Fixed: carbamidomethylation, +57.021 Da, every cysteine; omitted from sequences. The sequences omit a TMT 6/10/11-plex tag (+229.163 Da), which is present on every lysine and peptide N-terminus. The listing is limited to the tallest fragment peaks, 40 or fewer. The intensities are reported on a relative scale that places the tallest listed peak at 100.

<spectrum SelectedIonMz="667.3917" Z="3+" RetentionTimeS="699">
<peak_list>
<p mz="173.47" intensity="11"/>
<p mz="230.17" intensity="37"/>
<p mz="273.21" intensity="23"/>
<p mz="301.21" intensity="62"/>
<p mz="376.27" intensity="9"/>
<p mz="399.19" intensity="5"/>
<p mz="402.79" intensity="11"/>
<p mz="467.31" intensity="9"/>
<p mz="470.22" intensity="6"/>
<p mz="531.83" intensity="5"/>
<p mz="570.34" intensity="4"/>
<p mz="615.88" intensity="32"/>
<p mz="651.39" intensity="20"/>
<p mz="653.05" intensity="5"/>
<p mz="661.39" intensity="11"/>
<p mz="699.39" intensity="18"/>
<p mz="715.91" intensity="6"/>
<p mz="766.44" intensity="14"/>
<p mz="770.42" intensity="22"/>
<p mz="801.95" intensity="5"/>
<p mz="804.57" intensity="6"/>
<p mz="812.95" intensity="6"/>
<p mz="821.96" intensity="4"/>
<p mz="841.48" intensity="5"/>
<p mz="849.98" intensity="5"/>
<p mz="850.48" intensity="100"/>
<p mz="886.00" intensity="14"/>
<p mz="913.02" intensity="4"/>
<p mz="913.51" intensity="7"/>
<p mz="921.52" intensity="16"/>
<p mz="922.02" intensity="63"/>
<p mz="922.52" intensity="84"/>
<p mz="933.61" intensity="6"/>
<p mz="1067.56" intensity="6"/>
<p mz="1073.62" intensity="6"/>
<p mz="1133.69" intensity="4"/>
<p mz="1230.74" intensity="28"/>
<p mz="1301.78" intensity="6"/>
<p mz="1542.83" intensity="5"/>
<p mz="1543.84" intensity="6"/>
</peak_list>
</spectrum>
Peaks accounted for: 376.27 = y1, 804.57 = y3, 402.79 = y3^2+, 933.61 = y4, 467.31 = y4^2+, 531.83 = y5^2+, 1133.69 = y6, 1230.74 = y7, 615.88 = y7^2+, 1301.78 = y8, 651.39 = y8^2+, 715.91 = y9^2+, 766.44 = y10^2+, 801.95 = y11^2+, 850.48 = y12^2+, 301.21 = b1, 570.34 = b4, 699.39 = b5, 770.42 = b6, 1067.56 = b9, 812.95 = b12^2+, 841.48 = y12-18^2+, 273.21 = a1, 661.39 = precursor-18^3+, 399.19 = int PATE, 470.22 = int PATEA, 230.17 = whole tag
Sequences that fit:
#1 APATEAPAEEAKK 99%
Chemical formula: C80[13C]12H153N18[15N]3O27
Matched intensity: 67%
Bond coverage: 11 of 12
Protein match: Meiotic expression up-regulated protein 6 PH domain-containing protein (CTHT_0073550, G0SHV9)
Order not shown by the fragments: A11-K12

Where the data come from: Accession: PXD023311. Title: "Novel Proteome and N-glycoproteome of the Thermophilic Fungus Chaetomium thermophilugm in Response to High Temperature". Sample: Thermochaetoides thermophila. Recorded for this sample: strain: CGMCC 3.17990; material: mycelium; medium: CCM medium; time: 3 days growth; temperature: 30, 50 and 55 °C mixed in one TMT set; fraction: 9. Protease used: trypsin. Spectra were acquired by HCD fragmentation; the instrument was Q Exactive Plus.